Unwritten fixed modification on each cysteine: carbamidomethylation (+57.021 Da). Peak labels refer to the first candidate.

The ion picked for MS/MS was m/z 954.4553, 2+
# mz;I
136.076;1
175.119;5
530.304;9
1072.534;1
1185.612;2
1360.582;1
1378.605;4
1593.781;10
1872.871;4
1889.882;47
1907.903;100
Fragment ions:
- precursor, 1907.903
- y14, 1593.781
- y4, 530.304
- y1, 175.119
- b13, 1378.605
- y10, 1185.612
- y9, 1072.534
Proposed sequence: QADSVAELGEQIDNLQR with a sodium ion in place of a proton (+21.982 Da) (unlocalised)
P(correct): 40%
Observed mass: 1906.896 Da

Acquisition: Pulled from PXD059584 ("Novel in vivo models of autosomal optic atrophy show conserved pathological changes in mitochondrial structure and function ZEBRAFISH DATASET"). Organism of origin: Danio rerio. Recorded for this sample: material: larval heads. Protease: trypsin. The mass spectrometer used for acquisition was Q Exactive. The software merged each recognised isotope cluster into one peak at charge 1.